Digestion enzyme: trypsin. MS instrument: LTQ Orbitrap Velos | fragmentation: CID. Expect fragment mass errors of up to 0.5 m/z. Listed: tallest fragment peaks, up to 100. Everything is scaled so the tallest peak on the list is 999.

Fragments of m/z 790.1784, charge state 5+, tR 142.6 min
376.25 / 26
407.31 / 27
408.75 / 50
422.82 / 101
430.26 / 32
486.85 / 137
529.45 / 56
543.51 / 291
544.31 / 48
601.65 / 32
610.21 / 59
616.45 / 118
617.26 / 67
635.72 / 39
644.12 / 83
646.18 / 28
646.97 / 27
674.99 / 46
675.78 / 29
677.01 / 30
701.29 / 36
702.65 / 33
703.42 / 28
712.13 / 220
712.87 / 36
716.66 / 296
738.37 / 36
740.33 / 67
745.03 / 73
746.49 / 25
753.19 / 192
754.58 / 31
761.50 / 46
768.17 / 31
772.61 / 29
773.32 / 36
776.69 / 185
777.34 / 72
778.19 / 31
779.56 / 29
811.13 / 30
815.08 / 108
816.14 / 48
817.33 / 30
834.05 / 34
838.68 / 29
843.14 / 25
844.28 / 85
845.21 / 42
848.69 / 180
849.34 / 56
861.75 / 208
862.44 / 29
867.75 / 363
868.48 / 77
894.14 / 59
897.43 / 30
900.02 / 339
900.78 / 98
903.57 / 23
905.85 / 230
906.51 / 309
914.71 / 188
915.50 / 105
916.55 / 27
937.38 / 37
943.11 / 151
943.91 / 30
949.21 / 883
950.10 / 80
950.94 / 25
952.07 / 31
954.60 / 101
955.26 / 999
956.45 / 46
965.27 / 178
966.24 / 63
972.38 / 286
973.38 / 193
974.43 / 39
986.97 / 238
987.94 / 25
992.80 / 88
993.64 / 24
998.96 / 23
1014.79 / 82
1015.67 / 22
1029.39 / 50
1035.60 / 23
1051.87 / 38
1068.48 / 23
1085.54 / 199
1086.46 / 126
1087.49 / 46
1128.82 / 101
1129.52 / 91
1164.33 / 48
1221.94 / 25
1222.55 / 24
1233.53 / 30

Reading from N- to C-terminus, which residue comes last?
Residue: arginine (R).

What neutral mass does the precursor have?
3945.856 Da. Working: subtract the proton mass 1.00728 from the m/z, then multiply by 5.

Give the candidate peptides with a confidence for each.
[TMT6plex]-AEWC[Nethylmaleimide]QIFDGTDAC[Nethylmaleimide]VTPVLTFEEALHHQHNR, firm, 99%

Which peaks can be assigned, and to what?
y24^3 or b5-17 = 955.26, y22^3 = 867.75, y23-18^3 = 900.02, b6^2 = 543.51, b5 = 972.38, b6 = 1085.54, b5+i = 973.38, y15^2 = 914.71, y19^3 = 776.69, y21^3 = 848.69, y16^2 = 965.27, b5^2 = 486.85, b6+i = 1086.46, b3 = 616.45, y20^3 = 815.08, y18^2 = 1128.82, b4^2 = 422.82, y25^3 = 992.80, b4 = 844.28, y17^2 = 1014.79, b4+i = 845.21, b2 = 430.26

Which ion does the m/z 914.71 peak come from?
Assignment for m/z 914.71: y15^2, i.e. the last 15 residues (PVLTFEEALHHQHNR), charge 2+.